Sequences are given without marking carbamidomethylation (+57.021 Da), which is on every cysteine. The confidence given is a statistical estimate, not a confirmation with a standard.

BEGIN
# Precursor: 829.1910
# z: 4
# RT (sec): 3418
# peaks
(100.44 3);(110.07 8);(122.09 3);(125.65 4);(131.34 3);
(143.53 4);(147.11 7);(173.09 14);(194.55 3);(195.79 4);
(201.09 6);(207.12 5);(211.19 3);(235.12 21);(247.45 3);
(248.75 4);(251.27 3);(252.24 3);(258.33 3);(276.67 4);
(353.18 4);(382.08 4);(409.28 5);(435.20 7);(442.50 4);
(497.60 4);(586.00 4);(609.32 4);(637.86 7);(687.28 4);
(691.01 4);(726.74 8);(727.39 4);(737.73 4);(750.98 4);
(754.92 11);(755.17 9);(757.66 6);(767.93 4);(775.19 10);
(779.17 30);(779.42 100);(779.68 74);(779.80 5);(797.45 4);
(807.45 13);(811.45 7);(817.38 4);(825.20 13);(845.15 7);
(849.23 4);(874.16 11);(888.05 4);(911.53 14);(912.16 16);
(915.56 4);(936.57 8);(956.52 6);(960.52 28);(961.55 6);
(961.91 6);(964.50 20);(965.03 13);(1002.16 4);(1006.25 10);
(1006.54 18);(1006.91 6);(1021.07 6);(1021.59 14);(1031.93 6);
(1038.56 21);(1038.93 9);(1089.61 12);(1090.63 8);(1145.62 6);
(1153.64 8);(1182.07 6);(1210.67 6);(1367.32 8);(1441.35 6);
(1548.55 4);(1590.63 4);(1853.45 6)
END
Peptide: AEPHFLSILQHLLLVRNDYEARPQYYK
Estimated confidence: low, 60%
Alternatives: something unlisted - low, 40%
Measured neutral mass: 3312.735 Da
Ions assigned: [(110.07, "immonium H"), (147.11, "y1"), (173.09, "a2"), (201.09, "b2"), (435.20, "b4"), (779.17, "y25++++"), (779.42, "y25++++ isotope"), (779.68, "y25++++ 2nd isotope"), (960.52, "y23+++"), (964.50, "y15++"), (1038.56, "y25+++")]

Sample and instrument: The origin of the sample is Homo sapiens. Digestion was done with trypsin. Method used for fragmentation: HCD.